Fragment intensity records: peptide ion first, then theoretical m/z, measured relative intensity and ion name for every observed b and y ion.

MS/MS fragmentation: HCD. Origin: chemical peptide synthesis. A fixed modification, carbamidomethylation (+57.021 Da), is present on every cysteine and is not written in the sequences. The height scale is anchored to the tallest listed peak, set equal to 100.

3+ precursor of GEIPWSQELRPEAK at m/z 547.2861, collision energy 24
147.113  1% y1 | 187.071  11% b2 | 218.150  2% y2 | 300.155  7% b3 | 357.219  1% y6 2+ | 397.208  1% b4 | 421.740  1% y7 2+ | 444.245  1% y4 | 485.769  1% y8 2+ | 529.285  2% y9 2+ |
583.287  1% b5 | 598.807  1% b10 2+ | 600.346  1% y5 | 622.325  5% y10 2+ | 670.852  100% y11 2+ | 711.854  1% b12 2+ | 713.430  1% y6 | 727.394  6% y12 2+ | 747.373  1% b13 2+ | 842.473  1% y7 |
970.532  1% y8 | 1057.564  1% y9 | 1243.643  1% y10

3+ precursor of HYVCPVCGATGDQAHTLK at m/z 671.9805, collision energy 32
147.113  13% y1 | 260.197  4% y2 | 280.618  11% b4 2+ | 301.130  23% b2 | 329.144  8% b5 2+ | 361.245  10% y3 | 378.679  15% b6 2+ | 400.198  13% b3 | 435.227  5% y8 2+ | 485.751  9% y9 2+ |
487.205  4% b8 2+ | 498.303  7% y4 | 560.229  100% b4 | 569.341  8% y5 | 573.247  2% b10 2+ | 629.796  6% y12 2+ | 657.281  4% b5 | 697.399  10% y6 | 727.856  5% y14 2+ | 756.350  39% b6 |
807.872  3% y15 2+ | 812.426  12% y7 | 869.448  28% y8 | 916.380  5% b7 | 934.414  2% b17 2+ | 970.495  33% y9 | 973.402  12% b8 | 1041.532  7% y10 | 1044.439  7% b9 | 1098.554  28% y11 |
1258.584  24% y12

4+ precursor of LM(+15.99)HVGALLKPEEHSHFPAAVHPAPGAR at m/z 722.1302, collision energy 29
175.119  12% y1 | 261.127  11% b2 | 284.664  9% y6 2+ | 353.193  19% y7 2+ | 398.186  20% b3 | 400.230  13% y4 | 471.267  5% y5 | 497.254  19% b4 | 522.291  13% y11 2+ | 554.276  4% b5 |
560.950  5% y16 3+ | 568.320  100% y6 | 595.825  6% y12 2+ | 625.313  6% b6 | 636.315  24% y18 3+ | 664.355  9% y13 2+ | 679.013  8% y19 3+ | 694.691  5% b19 3+ | 705.379  15% y7 | 773.400  8% b21 3+ |
776.400  6% y15 2+ | 797.089  37% y23 3+ | 830.112  20% y24 3+ | 840.921  5% y16 2+ | 875.798  6% y25 3+ | 921.970  6% b16 2+ | 953.969  23% y18 2+ | 1043.574  16% y11 | 1091.067  11% b20 2+

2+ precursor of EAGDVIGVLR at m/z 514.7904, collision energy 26
175.119  6% y1 | 201.087  6% b2 | 288.203  14% y2 | 328.726  1% y6 2+ | 373.135  7% b4 | 387.271  4% y3 | 444.293  100% y4 | 472.204  8% b5 | 557.377  71% y5 | 585.288  2% b6 |
656.445  19% y6 | 771.472  7% y7 | 828.494  30% y8 | 899.531  2% y9

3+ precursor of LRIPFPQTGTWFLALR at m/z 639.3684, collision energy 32
175.119  9% y1 | 240.668  2% b4 2+ | 270.192  5% b2 | 288.203  4% y2 | 310.200  1% y5 2+ | 314.202  1% b5 2+ | 359.240  15% y3 | 362.729  6% b6 2+ | 383.277  13% b3 | 403.240  2% y6 2+ |
426.758  6% b7 2+ | 472.324  25% y4 | 477.282  4% b8 2+ | 505.793  1% b9 2+ | 556.317  2% b10 2+ | 596.827  2% y10 2+ | 619.393  45% y5 | 627.398  100% b5 | 645.354  6% y11 2+ | 805.472  29% y6 |
852.509  16% b7 | 902.007  1% y15 2+ | 906.520  13% y7 | 953.557  4% b8 | 963.541  26% y8 | 1010.578  5% b9 | 1064.589  29% y9 | 1111.626  7% b10 | 1192.647  5% y10 | 1297.705  2% b11